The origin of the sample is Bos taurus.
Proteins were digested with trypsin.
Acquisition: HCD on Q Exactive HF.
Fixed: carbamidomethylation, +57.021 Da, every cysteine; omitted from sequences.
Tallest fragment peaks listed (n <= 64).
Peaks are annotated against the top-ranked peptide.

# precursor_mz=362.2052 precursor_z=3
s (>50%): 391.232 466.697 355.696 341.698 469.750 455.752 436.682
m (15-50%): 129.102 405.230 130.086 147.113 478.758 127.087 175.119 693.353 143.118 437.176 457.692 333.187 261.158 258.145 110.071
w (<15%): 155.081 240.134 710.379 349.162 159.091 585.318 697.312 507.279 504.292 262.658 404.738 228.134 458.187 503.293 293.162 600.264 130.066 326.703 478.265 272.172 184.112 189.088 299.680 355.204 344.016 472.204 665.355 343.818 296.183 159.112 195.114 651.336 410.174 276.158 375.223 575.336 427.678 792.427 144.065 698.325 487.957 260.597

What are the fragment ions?
b6^2: 355.696
b8^2: 469.750
y8-18^2: 455.752
y1-18: 129.102
b7^2: 405.230
y1-17: 130.086
y1: 147.113
b6-17: 693.353
y2-18: 258.145
b6: 710.379
W immonium: 159.091
b5-17: 507.279
b5^2: 262.658
y2-17^2: 130.066
b2-17: 296.183
y2: 276.158
y3: 375.223
b7-17: 792.427

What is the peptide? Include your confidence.
RRPGGWVEK
Reliability: 99%

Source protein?
Sodium/potassium-transporting ATPase subunit alpha-1 (ATP1A1, Q08DA1), residues 1009 to 1017.

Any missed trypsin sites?
Missed after R1; count 1.

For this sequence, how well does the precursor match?
We calculate m/z 362.2052, so the error is 0.0 ppm.

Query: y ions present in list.
y1, y2 and y3.